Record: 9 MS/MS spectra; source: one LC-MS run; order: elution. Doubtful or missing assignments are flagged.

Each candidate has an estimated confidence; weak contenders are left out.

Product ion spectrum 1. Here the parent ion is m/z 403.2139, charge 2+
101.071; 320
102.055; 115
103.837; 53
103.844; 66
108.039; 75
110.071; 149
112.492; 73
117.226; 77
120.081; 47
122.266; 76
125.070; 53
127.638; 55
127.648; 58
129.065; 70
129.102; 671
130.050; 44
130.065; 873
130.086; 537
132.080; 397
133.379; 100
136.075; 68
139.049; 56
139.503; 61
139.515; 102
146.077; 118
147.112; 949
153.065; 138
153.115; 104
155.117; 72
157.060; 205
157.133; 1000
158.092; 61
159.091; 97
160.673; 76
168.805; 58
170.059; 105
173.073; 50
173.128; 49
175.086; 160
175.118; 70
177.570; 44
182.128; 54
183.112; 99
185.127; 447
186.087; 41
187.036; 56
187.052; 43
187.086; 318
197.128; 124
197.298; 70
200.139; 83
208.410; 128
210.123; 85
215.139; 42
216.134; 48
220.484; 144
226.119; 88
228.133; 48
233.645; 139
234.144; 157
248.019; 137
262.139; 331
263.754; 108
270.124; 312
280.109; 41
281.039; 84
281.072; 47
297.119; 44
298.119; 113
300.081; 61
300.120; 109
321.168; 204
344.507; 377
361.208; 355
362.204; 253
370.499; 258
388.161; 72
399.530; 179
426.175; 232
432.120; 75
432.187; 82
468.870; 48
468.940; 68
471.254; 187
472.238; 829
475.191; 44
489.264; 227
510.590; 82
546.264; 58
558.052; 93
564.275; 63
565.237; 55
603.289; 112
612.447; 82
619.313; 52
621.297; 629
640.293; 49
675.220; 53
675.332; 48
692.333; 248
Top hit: LAGW(ox)GASK, 90%
Error: +0.3 ppm | From protein: Phosphatidylserine decarboxylase proenzyme (psd, P0A8K3) | Residues whose order the peaks leave open: G5-A6
Peak labels:
mz,ion
129.102,y1-H2O
130.086,y1-NH3
147.112,y1
157.133,a2
159.091,imm W
185.127,b2
216.134,y2-H2O
234.144,y2
362.204,y4
388.161,internal AGW(ox)G
546.264,y5-H2O
564.275,y5
603.289,y6-H2O
621.297,y6
692.333,y7

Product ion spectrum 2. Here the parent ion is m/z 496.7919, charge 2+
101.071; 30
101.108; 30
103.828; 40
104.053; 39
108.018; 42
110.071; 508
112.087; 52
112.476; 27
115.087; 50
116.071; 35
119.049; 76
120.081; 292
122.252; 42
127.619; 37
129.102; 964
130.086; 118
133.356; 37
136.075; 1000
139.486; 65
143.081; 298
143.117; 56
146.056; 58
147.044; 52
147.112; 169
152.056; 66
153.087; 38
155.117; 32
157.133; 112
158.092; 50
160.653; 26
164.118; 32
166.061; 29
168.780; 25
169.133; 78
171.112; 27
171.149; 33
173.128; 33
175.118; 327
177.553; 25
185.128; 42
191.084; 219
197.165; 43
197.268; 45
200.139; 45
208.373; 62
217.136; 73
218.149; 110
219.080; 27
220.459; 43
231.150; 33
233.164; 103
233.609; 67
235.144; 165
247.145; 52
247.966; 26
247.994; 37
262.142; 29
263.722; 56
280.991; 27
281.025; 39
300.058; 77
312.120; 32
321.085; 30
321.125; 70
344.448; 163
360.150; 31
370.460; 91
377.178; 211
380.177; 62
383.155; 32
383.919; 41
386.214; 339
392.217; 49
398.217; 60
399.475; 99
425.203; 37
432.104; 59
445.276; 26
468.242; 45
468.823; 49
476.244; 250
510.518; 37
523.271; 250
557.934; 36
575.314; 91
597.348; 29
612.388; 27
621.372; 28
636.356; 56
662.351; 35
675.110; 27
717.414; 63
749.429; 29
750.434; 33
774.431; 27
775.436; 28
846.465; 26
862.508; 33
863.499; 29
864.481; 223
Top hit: KFGSELLAK, 65%
Peak labels:
mz,ion
101.108,a1
120.081,imm F
129.102,y1-H2O
130.086,y1-NH3
147.112,y1
200.139,y2-H2O
218.149,y2
662.351,b6
717.414,y7
775.436,b7
846.465,b8
864.481,y8

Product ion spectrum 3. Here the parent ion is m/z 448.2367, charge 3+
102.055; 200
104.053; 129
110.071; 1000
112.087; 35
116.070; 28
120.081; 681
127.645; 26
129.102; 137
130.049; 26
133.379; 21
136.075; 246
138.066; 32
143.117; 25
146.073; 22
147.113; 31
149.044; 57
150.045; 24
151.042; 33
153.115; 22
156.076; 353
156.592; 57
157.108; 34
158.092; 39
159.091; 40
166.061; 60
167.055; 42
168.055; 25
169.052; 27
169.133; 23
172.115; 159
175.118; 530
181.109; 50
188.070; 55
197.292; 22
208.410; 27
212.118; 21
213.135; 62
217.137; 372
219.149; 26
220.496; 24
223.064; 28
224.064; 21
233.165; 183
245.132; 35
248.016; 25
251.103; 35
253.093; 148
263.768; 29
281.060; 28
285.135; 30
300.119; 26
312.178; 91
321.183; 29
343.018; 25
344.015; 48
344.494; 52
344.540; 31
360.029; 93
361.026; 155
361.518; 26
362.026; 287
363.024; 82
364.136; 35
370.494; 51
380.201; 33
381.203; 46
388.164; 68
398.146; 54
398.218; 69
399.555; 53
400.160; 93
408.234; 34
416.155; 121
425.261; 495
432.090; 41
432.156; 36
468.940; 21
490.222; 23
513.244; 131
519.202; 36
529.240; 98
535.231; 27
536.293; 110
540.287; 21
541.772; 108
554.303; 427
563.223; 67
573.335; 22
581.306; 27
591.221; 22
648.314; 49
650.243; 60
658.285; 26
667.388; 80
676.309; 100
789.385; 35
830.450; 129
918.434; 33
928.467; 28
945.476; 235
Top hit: unidentified

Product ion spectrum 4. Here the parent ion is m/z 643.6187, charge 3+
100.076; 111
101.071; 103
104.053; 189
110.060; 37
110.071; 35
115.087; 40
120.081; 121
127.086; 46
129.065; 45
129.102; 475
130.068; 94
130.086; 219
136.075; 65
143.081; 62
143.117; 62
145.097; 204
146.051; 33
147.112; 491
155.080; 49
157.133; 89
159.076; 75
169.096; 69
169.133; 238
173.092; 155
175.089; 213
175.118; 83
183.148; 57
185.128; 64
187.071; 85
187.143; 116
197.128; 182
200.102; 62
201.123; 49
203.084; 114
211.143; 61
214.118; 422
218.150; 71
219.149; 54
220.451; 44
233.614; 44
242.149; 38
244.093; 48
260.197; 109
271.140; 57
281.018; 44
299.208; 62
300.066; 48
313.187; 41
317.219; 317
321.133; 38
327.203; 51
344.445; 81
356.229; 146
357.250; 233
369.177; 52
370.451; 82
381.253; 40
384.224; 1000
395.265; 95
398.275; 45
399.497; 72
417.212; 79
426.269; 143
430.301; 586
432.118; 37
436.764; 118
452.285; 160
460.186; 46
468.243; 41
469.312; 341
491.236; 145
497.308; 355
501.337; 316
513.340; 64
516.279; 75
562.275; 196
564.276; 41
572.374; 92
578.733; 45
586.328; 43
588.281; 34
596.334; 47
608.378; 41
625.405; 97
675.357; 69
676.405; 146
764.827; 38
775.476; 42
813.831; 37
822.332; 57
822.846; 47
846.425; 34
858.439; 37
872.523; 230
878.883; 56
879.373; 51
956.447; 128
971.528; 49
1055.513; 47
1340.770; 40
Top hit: ATIDGLENMNSPEMVAAK with a calcium ion in place of two protons (+37.947 Da) (unlocalised), 30%
Peak labels:
mz,ion
104.053,imm M
129.102,y1-H2O
130.086,y1-NH3
145.097,y3++
147.112,y1
155.080,b2-H2O
173.092,b2
201.123,y2-NH3
218.150,y2
764.827,y14++
813.831,y15-NH3++
822.332,y15++
878.883,y16++

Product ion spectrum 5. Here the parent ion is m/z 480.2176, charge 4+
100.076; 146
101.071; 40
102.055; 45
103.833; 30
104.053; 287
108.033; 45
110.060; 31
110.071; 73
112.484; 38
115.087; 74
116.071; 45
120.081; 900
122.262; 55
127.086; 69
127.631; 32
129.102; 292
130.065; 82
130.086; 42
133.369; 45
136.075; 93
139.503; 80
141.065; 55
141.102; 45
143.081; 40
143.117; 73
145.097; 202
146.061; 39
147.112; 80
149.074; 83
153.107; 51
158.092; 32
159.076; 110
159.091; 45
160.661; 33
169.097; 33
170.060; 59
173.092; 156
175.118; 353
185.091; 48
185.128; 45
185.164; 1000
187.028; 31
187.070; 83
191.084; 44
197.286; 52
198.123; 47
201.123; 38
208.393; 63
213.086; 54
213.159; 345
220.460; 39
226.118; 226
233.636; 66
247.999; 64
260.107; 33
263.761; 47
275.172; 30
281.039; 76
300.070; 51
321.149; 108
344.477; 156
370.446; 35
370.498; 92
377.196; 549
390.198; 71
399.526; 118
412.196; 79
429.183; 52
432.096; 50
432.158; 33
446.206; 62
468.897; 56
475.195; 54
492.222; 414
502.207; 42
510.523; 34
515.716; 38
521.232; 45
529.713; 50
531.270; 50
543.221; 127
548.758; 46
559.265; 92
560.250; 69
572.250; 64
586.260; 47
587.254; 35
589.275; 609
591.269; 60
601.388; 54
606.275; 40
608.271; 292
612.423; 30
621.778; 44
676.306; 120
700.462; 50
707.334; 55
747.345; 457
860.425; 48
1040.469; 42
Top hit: KGEMNFDVVIASPDAMR with a calcium ion in place of two protons (+37.947 Da) (unlocalised), 90%
From protein: Large ribosomal subunit protein uL1 (rplA, P0A7L2)
Peak labels:
mz,ion
102.055,imm E
104.053,imm M
120.081,imm F
158.092,y1-NH3
169.097,b2-NH3
175.118,y1
377.196,y3
429.183,b4-NH3
446.206,b4
475.195,y4-NH3
492.222,y4
529.713,b9++
543.221,b5-NH3
560.250,b5
572.250,y5-NH3
586.260,b10++
589.275,y5
606.275,y11++
621.778,b11++
676.306,y6
747.345,y7
860.425,y8

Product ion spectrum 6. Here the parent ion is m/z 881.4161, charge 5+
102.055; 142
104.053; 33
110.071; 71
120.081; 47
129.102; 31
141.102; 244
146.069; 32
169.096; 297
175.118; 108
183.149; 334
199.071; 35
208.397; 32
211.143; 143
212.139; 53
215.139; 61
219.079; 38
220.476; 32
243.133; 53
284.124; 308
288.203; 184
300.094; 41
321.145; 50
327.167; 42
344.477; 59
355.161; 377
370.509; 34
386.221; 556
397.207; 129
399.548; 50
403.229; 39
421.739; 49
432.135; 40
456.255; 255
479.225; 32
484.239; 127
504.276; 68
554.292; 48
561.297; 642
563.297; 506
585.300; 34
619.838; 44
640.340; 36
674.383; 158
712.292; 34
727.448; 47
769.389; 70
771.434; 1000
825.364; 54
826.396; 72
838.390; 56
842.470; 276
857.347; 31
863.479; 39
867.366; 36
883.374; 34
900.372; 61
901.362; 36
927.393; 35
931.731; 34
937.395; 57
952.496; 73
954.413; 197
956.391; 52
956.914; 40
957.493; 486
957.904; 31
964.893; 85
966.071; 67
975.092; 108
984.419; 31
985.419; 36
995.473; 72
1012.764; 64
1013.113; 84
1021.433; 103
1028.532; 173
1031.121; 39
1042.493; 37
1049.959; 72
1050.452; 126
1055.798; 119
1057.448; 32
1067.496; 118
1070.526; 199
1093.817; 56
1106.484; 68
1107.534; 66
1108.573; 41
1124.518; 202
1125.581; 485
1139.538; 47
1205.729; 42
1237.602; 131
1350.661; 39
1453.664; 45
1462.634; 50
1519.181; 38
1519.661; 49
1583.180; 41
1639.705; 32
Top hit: LRGEPSEGMLC(gsh)SFSELGISDDHSGIIELPADAPIGTDIR, 85%
Error: +0.9 ppm | From protein: Phenylalanine--tRNA ligase beta subunit (pheT, P07395) | Residues whose order the peaks leave open: L1-E4, P5-S6, C11-S14, G17-I18, S19-G24, I26-E27
Peak labels:
mz,ion
102.055,imm E
104.053,imm M
110.071,imm H
120.081,imm F
141.102,internal PA-CO
169.096,internal PA
175.118,y1
183.149,internal LP-CO
211.143,internal LP
215.139,internal EL-CO
243.133,internal EL
284.124,internal GEP
288.203,y2
355.161,internal PADA
386.221,y7++
397.207,internal LPAD
403.229,y3
421.739,y8++
456.255,b4
479.225,b9++
484.239,internal PIGTD
504.276,y4
554.292,y11-H2O++
561.297,y5
563.297,y11++
619.838,y12++
640.340,b6
674.383,y6
769.389,b7
771.434,y7
826.396,b8
842.470,y8
900.372,b14++
937.395,b24+++
957.493,y9
964.893,b15++
975.092,b25+++
1021.433,b16++
1028.532,y10
1055.798,b27+++
1070.526,b10
1106.484,b18++
1125.581,y11
1583.180,b27++

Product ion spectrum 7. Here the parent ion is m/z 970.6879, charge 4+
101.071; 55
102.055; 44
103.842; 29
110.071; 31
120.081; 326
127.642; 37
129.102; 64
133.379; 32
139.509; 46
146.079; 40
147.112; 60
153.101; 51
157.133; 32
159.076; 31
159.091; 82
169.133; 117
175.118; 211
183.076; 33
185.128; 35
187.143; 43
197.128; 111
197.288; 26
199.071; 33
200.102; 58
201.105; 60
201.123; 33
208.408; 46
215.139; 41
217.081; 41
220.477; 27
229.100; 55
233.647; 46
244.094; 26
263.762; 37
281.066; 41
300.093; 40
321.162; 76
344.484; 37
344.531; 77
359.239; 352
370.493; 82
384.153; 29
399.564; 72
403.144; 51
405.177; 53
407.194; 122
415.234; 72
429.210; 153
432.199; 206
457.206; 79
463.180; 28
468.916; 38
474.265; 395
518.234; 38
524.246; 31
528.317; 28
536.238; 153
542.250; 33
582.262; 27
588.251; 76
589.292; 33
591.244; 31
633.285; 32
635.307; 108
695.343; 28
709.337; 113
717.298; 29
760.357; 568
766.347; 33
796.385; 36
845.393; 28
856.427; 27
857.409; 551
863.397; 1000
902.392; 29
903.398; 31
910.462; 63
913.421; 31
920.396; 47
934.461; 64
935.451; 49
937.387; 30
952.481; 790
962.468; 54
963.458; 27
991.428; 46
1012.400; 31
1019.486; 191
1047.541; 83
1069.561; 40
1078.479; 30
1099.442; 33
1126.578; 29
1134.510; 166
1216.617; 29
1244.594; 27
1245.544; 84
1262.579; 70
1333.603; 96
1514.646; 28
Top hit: ITEC(gsh)LFSGSLSALSEADFEQLAQDGVPMVEMEK, 35%
Peak labels:
mz,ion
101.071,imm Q
102.055,imm E
120.081,imm F
129.102,y1-H2O
147.112,y1
187.143,a2
197.128,b2-H2O
215.139,b2
403.144,internal SEAD
405.177,internal FEQ
407.194,y3
432.199,y7++
463.180,internal EADF
518.234,y4-H2O
536.238,y4
588.251,internal PMVEM
635.307,y5
766.347,y6
845.393,y7-H2O
863.397,y7
962.468,y8
1012.400,b6
1019.486,y9
1099.442,b7
1134.510,y10
1245.544,y11-NH3
1262.579,y11
1333.603,y12
1514.646,b12

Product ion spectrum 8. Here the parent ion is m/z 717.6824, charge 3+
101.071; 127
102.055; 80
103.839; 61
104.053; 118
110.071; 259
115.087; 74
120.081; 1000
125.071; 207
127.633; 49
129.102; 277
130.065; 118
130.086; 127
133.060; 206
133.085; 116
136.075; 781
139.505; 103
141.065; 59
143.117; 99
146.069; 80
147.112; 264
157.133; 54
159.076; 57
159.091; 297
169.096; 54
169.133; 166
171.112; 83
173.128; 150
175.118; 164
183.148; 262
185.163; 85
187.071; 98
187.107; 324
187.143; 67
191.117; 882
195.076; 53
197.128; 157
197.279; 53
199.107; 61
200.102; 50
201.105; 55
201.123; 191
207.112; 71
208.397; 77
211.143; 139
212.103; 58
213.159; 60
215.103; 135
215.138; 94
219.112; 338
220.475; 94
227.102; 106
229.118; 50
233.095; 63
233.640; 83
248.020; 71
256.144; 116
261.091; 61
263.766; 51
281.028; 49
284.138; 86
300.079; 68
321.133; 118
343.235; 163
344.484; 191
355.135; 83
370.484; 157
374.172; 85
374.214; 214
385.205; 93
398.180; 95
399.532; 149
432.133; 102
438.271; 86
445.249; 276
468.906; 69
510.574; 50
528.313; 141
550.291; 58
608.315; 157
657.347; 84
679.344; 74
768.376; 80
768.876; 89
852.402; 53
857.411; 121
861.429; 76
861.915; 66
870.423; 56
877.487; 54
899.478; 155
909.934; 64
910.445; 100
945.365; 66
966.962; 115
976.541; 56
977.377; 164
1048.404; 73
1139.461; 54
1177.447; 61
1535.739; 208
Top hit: unidentified

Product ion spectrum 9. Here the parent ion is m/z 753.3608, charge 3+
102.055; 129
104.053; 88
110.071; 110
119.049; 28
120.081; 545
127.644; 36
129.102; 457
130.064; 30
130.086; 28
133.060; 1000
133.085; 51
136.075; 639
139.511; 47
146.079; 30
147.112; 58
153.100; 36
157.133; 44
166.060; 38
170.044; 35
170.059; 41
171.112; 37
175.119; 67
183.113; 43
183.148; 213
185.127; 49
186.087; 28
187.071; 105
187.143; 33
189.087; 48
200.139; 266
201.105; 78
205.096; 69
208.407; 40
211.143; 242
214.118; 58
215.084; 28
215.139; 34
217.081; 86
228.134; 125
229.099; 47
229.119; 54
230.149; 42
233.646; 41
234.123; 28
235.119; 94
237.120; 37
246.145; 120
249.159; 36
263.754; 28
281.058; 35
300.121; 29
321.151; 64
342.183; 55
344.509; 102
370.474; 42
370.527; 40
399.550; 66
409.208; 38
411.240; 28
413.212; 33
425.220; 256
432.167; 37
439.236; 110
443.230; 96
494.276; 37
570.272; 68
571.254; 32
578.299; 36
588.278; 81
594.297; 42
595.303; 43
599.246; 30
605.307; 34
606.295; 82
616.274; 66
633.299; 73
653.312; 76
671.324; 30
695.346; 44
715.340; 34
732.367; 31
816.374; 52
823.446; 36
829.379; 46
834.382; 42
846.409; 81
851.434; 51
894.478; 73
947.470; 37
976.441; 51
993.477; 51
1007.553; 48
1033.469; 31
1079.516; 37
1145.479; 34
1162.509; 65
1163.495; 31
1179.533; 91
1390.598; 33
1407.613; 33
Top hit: NLGQGYVNFGEPMPLMTYLN, 99%
Error: +2.6 ppm | From protein: Glycerol-3-phosphate acyltransferase (plsB, P58130) | Residues whose order the peaks leave open: N1-L2, G3-Q4, G5-Y6, G10-E11, P12-M13, P14-T17
Peak labels:
mz,ion
102.055,imm E
104.053,imm M
120.081,imm F
133.060,y1
136.075,imm Y
171.112,internal LG
183.148,internal PL-CO
186.087,internal GQ
187.071,internal GE
200.139,a2
201.105,internal PM-CO
205.096,internal FG
211.143,internal PL
214.118,internal VN
228.134,b2
229.099,internal PM
229.119,y2-NH3
246.145,y2
342.183,internal MPL
409.208,y3
413.212,b4
439.236,internal PMPL
443.230,internal PLMT
605.307,a6
606.295,internal PLMTY
616.274,b6-NH3
633.299,b6
671.324,internal PMPLMT
715.340,b7-NH3
732.367,b7
829.379,b8-NH3
846.409,b8
851.434,y7
976.441,b9-NH3
993.477,b9
1033.469,b10-NH3
1079.516,y9
1162.509,b11-NH3
1179.533,b11
1390.598,b13-NH3
1407.613,b13

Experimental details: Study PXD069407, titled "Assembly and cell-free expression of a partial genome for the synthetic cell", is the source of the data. Sample conditions: material: cell-free expression reaction (PURE system); time: 16 h at 37 °C; extract: tryptic digest. Digestion of the proteins employed trypsin. Mass spectrometer: Q Exactive.